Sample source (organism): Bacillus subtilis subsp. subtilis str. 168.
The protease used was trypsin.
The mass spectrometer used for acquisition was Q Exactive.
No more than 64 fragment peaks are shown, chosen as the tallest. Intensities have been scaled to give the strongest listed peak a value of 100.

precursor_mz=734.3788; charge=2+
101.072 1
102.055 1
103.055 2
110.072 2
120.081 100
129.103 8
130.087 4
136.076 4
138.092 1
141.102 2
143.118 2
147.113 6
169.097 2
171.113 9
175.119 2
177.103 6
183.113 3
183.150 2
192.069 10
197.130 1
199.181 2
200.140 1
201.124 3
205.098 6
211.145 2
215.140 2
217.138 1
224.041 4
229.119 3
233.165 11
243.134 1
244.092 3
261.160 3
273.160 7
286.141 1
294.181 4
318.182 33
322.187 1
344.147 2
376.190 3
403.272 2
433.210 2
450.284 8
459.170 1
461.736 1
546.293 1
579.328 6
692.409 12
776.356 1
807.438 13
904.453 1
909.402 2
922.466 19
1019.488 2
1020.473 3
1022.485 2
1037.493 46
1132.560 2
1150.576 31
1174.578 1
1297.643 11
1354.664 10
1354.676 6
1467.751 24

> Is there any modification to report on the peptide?
Modifications to report: none.

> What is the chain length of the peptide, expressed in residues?
A total of 12 residues.

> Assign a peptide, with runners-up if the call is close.
LGFLDDDIERFK
Confidence: near certain

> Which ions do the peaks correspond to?
147.113,y1
294.181,y2
450.284,y3
579.328,y4
692.409,y5
807.438,y6
922.466,y7
461.736,y7^2
1037.493,y8
1150.576,y9
1297.643,y10
1354.664,y11
171.113,b2
318.182,b3
546.293,b5
1174.578,b10
129.103,y1-H2O
130.087,y1-NH3
904.453,y7-H2O
1019.488,y8-H2O
1020.473,y8-NH3
1132.560,y9-H2O
143.118,a2
1467.751,precursor
177.103,int(GF-CO)
201.124,int(LD-CO)
205.098,int(GF)
215.140,int(IE-CO)
229.119,int(LD)
233.165,int(FL-CO)
243.134,int(IE)
261.160,int(FL)
344.147,int(LDD)
376.190,int(FLD)
433.210,int(GFLD)
459.170,int(LDDD)
102.055,immonium E
120.081,immonium F

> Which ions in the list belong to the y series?
y1, y2, y3, y4, y5, y6, y7, y8, y9, y10 and y11.

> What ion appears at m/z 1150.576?
m/z 1150.576 is identified as y9, representing the last 9 residues (LDDDIERFK), charge 1+.

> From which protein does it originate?
Uncharacterized protein YqaP (yqaP, P45913), residues 48 to 59.

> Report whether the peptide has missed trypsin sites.
Yes, 1; the enzyme did not cut after R10.